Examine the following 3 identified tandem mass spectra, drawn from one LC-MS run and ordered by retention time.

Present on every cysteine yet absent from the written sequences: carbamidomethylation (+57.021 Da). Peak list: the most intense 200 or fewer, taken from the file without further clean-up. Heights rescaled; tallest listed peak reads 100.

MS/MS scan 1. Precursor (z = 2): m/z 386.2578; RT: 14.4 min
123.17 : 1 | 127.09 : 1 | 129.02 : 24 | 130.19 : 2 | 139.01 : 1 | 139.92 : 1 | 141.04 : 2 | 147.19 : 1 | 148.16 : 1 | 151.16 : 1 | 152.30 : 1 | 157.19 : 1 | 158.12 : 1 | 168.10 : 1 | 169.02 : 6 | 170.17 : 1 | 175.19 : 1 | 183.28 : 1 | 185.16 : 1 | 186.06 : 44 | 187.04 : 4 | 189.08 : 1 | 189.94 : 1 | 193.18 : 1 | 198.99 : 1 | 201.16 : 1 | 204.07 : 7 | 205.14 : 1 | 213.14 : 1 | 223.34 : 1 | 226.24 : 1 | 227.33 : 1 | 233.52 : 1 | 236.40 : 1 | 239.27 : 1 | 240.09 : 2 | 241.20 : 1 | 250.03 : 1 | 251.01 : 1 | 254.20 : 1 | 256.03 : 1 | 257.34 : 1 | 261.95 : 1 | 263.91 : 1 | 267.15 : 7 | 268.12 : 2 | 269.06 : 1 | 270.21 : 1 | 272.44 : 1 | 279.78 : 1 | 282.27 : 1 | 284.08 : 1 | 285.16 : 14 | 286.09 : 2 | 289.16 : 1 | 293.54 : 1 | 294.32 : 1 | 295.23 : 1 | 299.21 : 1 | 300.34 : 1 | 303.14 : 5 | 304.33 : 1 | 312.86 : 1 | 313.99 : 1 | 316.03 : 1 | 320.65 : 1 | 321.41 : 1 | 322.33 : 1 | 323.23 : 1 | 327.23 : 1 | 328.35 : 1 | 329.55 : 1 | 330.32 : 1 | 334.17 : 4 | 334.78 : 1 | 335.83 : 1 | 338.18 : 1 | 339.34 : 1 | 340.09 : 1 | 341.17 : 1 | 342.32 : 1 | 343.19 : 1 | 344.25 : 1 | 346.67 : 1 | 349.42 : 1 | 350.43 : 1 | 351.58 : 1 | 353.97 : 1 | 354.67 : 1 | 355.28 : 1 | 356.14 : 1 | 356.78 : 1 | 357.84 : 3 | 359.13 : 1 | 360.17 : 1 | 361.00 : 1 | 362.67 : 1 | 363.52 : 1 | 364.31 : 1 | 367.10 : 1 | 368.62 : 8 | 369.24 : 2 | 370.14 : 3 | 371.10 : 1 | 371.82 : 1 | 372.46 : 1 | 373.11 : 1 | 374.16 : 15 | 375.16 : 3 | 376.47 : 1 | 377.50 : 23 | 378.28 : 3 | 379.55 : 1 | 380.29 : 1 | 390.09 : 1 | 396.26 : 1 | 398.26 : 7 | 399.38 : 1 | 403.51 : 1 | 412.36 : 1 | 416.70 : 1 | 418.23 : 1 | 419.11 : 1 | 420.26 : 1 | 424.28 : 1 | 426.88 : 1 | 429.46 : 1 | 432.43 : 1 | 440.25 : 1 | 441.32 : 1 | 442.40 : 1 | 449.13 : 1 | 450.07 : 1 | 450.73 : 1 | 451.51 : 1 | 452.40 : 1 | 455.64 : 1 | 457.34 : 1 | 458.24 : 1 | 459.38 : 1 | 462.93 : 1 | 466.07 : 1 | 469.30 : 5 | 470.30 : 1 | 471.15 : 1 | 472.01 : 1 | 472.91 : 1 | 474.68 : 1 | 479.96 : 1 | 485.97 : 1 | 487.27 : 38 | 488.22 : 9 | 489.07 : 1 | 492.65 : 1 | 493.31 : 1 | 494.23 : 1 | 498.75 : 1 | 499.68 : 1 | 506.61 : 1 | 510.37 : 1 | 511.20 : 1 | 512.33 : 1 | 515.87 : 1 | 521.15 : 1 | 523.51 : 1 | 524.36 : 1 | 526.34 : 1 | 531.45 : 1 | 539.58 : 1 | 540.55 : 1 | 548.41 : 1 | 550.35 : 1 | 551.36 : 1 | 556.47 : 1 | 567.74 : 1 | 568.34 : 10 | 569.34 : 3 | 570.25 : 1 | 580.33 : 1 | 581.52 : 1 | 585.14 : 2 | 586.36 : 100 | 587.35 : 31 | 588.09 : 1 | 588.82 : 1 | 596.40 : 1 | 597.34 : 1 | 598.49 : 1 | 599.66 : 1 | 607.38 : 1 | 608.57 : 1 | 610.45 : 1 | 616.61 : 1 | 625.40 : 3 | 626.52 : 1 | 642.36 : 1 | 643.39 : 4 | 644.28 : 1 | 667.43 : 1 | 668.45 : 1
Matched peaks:
204.07	y2+
303.14	y3+
374.16	y4+
487.27	y5+
586.36	y6+
357.84	y7++
186.06	b2+
285.16	b3+
398.26	b4+
469.30	b5+
568.34	b6+
625.40	b7+
129.02	y1-H2O+
169.02	b2-NH3+
267.15	b3-H2O+
377.50	parent-H2O++
375.16	y4+ isotope
399.38	b4+ isotope
470.30	b5+ isotope
488.22	y5+ isotope
587.35	y6+ isotope
626.52	b7+ isotope
Ranking:
* GKVLAVGK: very strong, 99%
PTMs: none; Theoretical neutral mass: 770.5014 Da; Matched intensity: 80%; Cleavages seen: 7 of 7; Protein match: Co-chaperonin GroES 1 (groES1, Q9KNR6); Residues: 38-45

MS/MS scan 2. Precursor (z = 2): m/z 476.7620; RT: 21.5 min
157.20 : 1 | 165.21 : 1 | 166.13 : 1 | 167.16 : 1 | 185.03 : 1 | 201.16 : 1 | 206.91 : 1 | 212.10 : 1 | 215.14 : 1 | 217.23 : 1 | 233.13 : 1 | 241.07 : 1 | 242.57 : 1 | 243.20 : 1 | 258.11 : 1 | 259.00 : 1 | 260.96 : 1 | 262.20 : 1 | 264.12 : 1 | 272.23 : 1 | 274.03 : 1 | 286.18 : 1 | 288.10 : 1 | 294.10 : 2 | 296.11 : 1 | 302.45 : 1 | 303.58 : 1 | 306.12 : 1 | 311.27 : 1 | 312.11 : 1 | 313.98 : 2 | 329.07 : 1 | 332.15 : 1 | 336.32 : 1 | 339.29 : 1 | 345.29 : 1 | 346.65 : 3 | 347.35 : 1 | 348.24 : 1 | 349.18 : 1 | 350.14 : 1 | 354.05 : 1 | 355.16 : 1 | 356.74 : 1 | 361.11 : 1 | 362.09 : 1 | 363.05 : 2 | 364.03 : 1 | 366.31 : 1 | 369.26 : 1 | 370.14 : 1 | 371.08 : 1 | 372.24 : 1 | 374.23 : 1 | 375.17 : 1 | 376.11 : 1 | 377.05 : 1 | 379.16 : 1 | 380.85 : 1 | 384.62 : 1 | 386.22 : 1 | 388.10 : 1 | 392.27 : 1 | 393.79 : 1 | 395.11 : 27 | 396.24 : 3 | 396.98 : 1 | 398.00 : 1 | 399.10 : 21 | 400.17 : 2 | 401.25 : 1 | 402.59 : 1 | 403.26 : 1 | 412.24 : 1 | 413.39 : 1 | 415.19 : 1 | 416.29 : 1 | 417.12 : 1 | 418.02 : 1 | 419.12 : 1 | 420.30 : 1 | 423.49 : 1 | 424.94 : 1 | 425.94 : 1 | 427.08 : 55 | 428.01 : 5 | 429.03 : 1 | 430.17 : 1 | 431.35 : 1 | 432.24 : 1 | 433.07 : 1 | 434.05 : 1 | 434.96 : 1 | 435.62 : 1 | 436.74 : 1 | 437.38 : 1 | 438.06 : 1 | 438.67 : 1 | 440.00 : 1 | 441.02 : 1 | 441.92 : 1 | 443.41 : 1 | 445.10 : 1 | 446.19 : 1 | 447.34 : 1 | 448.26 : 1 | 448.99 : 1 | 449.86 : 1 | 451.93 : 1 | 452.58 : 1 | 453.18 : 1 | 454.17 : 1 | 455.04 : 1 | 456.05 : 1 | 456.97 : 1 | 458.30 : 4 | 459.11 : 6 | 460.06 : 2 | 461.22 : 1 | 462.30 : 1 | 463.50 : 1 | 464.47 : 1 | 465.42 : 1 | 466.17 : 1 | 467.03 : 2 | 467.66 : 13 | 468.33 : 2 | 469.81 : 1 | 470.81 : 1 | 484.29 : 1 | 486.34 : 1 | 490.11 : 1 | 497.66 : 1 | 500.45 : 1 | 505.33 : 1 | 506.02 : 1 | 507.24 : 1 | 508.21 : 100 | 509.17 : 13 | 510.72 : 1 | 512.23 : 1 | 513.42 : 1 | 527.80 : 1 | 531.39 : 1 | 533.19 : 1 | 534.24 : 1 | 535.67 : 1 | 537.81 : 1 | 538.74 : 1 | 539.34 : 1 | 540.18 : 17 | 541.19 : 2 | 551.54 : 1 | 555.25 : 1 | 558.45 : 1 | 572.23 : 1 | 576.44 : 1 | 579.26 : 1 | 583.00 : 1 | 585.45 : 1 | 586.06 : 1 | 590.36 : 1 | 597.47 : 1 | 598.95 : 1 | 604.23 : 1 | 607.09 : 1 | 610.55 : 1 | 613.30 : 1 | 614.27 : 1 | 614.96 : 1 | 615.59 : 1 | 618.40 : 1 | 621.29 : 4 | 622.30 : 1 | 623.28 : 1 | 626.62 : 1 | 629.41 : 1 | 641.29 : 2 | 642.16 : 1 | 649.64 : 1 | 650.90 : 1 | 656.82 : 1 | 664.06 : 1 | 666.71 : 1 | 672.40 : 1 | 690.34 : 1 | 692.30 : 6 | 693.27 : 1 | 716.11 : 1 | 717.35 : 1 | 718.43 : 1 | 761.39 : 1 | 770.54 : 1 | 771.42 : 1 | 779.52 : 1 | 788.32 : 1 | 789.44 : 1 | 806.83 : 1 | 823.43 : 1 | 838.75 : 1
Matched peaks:
294.10	y2+
395.11	y3+
508.21	y4+
621.29	y5+
692.30	y6+
346.65	y6++
313.98	b3-H2O+
427.08	b4-H2O+
540.18	b5-H2O+
641.29	b6-H2O+
467.66	parent-H2O++
396.24	y3+ isotope
428.01	b4-H2O+ isotope
509.17	y4+ isotope
622.30	y5+ isotope
642.16	b6-H2O+ isotope
693.27	y6+ isotope
Ranking:
* EMAIITFK: very strong, 99%
PTMs: none; Theoretical neutral mass: 951.5099 Da; Matched intensity: 71%; Cleavages seen: 5 of 7; Protein match: Cholera enterotoxin subunit B (ctxB, P01556); Residues: 57-64

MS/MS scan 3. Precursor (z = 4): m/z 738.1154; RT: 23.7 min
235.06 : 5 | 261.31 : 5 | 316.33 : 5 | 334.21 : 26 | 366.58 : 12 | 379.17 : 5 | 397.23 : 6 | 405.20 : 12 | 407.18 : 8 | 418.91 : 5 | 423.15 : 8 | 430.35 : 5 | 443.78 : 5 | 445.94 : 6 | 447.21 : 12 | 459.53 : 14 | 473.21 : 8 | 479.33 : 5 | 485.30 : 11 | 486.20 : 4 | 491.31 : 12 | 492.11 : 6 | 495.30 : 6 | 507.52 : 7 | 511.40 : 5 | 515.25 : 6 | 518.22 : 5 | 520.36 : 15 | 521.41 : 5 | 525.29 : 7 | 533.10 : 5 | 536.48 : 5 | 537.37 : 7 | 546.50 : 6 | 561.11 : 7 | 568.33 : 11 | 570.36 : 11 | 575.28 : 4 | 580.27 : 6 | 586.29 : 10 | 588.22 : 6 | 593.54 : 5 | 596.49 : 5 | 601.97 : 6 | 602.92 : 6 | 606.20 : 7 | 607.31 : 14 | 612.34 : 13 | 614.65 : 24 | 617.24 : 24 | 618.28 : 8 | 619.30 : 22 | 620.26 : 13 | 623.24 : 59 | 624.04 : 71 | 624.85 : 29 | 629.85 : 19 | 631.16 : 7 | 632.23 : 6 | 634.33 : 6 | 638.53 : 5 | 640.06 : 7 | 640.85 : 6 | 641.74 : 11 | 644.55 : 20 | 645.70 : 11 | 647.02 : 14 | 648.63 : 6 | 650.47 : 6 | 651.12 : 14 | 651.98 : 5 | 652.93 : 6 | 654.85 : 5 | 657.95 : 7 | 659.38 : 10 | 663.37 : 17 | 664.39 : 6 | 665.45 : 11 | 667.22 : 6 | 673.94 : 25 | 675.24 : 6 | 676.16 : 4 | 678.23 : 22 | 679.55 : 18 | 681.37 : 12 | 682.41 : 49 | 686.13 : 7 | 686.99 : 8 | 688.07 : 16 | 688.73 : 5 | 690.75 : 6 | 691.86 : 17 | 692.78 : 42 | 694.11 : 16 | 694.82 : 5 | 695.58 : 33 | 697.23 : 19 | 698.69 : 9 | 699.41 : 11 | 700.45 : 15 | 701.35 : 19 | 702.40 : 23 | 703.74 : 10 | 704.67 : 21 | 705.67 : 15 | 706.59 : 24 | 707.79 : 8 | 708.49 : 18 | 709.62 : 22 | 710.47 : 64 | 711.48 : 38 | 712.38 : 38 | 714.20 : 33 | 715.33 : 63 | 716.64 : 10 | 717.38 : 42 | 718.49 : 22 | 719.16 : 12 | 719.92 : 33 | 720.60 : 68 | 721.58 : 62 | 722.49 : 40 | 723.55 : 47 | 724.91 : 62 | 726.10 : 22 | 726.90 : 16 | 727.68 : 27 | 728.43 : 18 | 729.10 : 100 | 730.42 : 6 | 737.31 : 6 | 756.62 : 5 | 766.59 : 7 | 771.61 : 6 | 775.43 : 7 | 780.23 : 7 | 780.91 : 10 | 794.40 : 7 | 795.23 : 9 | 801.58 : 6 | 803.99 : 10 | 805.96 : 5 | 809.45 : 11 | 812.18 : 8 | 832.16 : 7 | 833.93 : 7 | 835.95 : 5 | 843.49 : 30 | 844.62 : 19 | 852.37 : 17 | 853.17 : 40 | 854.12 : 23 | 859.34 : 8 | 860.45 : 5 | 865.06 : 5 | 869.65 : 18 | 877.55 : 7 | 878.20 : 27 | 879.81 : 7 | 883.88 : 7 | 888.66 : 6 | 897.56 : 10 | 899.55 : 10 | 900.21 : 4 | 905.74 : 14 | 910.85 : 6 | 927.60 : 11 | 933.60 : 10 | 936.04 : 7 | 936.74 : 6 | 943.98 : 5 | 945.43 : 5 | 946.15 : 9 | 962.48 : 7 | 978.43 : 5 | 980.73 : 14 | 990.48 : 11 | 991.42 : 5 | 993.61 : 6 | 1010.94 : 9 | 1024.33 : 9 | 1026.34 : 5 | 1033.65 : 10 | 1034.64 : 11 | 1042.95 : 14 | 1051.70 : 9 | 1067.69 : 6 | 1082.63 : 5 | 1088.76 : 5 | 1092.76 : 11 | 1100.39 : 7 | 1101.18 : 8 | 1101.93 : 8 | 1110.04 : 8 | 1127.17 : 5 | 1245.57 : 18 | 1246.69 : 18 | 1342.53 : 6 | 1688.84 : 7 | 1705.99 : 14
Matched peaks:
491.31	y5+
619.30	y6+
1033.65	y10+
1245.57	y12+
623.24	y12++
852.37	y17++
980.73	y20++
518.22	b5+
617.24	b6+
990.48	b9+
695.58	b14++
853.17	b17++
473.21	y5-H2O+
712.38	b7-H2O+
618.28	b6+ isotope
991.42	b9+ isotope
Ranking:
* LGLAYVIEMANAGSSQVPDDSVLQDGTAK: strong, 90%
PTMs: none; Theoretical neutral mass: 2948.4437 Da; Matched intensity: 11%; Cleavages seen: 9 of 28

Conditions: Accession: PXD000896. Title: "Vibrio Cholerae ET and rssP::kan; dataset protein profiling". Species sampled: Vibrio cholerae. The study asks how the rhomboid-like protease rhombosortase (RssP) affects the release of GlyGly-CTERM proteins such as the serine protease VesB by Vibrio cholerae. Culture supernatants of wild type and an rssP::kan insertion mutant grown in LB were pooled from three experiments, separated by SDS-PAGE into ten gel segments and compared by spectral counting. Pooled culture supernatants (20 µg protein) run on 10% Bis-Tris gel, cut into ten segments, reduced, alkylated, trypsin-digested; nanoLC-MS/MS on NanoAcquity with LTQ Orbitrap Velos, data-dependent top-15 acquisition. Recorded for this sample: strain: N16961 (El Tor O1); material: culture supernatant; genotype: rssP::kan (rhombosortase VC1981 insertion mutant); medium: LB broth; fraction: gel segment 10. Proteolysis: trypsin. Measured on LTQ Orbitrap Velos. Expect fragment mass errors of up to 0.5 m/z.